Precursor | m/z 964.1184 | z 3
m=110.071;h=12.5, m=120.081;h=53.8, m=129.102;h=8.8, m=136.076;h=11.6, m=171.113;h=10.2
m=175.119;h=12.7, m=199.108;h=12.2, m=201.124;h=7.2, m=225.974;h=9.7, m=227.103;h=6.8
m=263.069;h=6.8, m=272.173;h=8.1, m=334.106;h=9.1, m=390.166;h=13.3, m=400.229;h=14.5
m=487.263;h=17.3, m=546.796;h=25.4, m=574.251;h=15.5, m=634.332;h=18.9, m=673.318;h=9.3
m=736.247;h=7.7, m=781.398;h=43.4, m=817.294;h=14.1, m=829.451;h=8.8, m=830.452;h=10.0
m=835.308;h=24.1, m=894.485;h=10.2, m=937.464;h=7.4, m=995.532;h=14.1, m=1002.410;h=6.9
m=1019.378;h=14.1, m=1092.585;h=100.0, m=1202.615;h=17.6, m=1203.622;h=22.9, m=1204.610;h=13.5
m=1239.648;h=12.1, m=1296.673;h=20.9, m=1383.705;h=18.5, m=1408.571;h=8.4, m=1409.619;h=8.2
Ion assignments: 175.119 [y1]; 400.229 [y4]; 487.263 [y5]; 634.332 [y6]; 781.398 [y7]; 894.485 [y8]; 995.532 [y9]; 1092.585 [y10]; 546.796 [y10(2+)]; 1239.648 [y11]; 1296.673 [y12]; 1383.705 [y13]; 263.069 [b2]; 334.106 [b3]; 736.247 [b7]; 835.308 [b8]; 1408.571 [b13]; 817.294 [b8-H2O]; 171.113 [int(PT-CO)]; 199.108 [int(PT)]; 390.166 [int(PYE)]; 574.251 [int(PSPYE)]; 673.318 [int(PSPYEV)]; 120.081 [imm. F]; 136.076 [imm. Y]
Peptide: M(+15.99)DATAN(+0.98)DVPSPYEVSGFPTIFFSPAGR (confidence 90%)
Modified residues: oxidation on M1 and deamidation on N6
Formula: C130H188N30O43S
Backbone bonds with an ion: 16 of 26
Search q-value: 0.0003
Observed mass: 2889.333 Da

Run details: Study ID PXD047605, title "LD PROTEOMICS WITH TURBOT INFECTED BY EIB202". Sample species: Scophthalmus maximus. The sample: material: liver lipid droplets; time: 48 hours post-injection; treatment: PBS injection (control). The sample was digested using trypsin. Spectra were acquired by HCD fragmentation; the instrument was Q Exactive HF.